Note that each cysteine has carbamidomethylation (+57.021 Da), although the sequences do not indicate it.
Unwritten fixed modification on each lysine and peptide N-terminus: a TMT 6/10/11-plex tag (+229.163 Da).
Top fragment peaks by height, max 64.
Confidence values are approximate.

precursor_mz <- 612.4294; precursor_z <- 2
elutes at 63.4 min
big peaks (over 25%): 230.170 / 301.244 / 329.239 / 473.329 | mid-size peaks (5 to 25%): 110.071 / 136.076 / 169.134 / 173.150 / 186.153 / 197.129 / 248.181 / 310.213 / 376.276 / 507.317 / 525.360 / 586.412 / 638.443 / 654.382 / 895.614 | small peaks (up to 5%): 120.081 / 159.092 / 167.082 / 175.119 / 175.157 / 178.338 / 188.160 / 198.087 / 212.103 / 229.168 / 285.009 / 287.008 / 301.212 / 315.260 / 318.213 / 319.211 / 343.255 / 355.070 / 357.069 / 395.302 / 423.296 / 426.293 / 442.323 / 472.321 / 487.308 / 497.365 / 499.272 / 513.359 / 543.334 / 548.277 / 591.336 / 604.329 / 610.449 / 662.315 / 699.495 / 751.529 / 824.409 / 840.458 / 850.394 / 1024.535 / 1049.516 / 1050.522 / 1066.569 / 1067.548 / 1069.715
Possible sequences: {"VPVLIPK": "99%"}
Modified residues: only the fixed ones | Formula: C54[13C]8H108N10[15N]2O12 | Calculated monoisotopic mass: 1222.8419 Da | Precursor mass error: +1.9 ppm | Matched intensity: 73% | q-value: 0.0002 | Neutral mass: 1222.844 Da | Stretches of unproven order: none
Interpreted peaks: 230.170 (cleaved tag); 473.329 (y2); 301.244 (a1); 329.239 (b1); 310.213 (int. PVL); 376.276 (y1); 197.129 (int. PV); 638.443 (b4); 169.134 (int. PV-CO); 895.614 (y6); 586.412 (y3); 525.360 (b3); 751.529 (b5); 699.495 (y4); 426.293 (b2); 423.296 (int. PVLI); 497.365 (a3); 610.449 (a4)

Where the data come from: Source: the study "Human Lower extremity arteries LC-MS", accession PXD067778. The sample material stems from Homo sapiens. Conditions of this sample: material: lower extremity artery. The peptides come from proteins digested with trypsin. Instrument used: TripleTOF 5600. Fragmentation used: HCD.